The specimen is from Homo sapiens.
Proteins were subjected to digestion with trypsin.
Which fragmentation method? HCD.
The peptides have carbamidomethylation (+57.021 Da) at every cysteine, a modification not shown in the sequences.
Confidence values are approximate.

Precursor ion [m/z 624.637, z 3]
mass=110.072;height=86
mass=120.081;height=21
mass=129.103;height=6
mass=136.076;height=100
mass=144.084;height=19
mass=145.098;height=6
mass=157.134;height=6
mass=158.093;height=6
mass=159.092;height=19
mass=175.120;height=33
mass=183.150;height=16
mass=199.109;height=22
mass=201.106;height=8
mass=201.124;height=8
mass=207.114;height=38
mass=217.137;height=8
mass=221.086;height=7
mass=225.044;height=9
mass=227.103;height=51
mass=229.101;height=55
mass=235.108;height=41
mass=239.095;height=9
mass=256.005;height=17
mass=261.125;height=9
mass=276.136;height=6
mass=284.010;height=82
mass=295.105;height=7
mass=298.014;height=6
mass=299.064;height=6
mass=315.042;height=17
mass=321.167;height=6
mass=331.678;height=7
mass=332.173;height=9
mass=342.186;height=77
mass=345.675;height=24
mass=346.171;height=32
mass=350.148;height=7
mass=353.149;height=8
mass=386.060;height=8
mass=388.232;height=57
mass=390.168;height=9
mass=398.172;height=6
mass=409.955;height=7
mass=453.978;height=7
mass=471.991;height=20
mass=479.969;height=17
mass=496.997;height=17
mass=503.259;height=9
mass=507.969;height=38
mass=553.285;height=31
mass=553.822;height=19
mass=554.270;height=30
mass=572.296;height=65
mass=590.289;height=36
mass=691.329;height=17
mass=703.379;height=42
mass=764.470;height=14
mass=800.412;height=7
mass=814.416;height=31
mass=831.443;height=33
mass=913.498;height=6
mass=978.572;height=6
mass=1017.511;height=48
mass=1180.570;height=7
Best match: (ac)-MGLPNHYWQLSDVNR
Estimated confidence: 99%
Molecular formula: C83H122N24O24S
Calculated mass: 1870.8785 Da
Matched intensity: 34%
Bonds covered: 8 of 14
Protein's organism: Homo sapiens
Order not shown by the fragments: M1-H6, V13-N14
Peak assignments: imm(H) 110.072, imm(Y) 136.076, y1-NH3 158.093, imm(W) 159.092, y1 175.120, y3 388.232, y4 503.259, y5 590.289, y6 703.379, y7-NH3 814.416, y7 831.443, y8 1017.511, y9 1180.570